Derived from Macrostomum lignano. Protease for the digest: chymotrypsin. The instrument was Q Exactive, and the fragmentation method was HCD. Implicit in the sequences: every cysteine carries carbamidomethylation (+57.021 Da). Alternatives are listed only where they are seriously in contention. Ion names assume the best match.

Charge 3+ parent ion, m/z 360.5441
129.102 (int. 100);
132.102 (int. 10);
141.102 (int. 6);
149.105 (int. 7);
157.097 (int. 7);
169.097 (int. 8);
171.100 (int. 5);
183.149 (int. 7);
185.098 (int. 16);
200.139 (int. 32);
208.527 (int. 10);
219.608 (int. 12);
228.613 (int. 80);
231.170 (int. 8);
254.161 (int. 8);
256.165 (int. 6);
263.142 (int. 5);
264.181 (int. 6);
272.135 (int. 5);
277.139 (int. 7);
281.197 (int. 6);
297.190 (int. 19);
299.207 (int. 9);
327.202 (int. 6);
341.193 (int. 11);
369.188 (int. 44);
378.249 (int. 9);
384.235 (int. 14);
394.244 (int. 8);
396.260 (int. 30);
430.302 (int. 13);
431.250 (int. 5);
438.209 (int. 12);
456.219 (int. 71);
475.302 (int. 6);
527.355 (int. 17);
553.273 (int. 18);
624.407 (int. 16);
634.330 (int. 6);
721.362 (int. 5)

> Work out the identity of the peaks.
132.102,y1
231.170,y2
430.302,y4
527.355,y5
264.181,y5++
624.407,y6
341.193,b3
171.100,b3++
456.219,b4
228.613,b4++
553.273,b5
277.139,b5++
721.362,b7
438.209,b4-H2O
219.608,b4-H2O++
157.097,a2
141.102,int(PA-CO)
169.097,int(PA)
200.139,int(AK)
254.161,int(PR)
272.135,int(RD)
297.190,int(PAK)
299.207,int(AKV)
369.188,int(PRD)
394.244,int(PPAK)
396.260,int(PAKV)
634.330,int(PRDPPA)

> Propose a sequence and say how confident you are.
  SPRDPPAKVL (secure)

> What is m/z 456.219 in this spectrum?
The peak at m/z 456.219 is the ion b4, which here means the first 4 residues (SPRD), charge 1+.

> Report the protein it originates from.
Receptor protein-tyrosine kinase (A0A1I8GUD0), residues 1026 to 1035 (not unique: other genes encoding it, 3).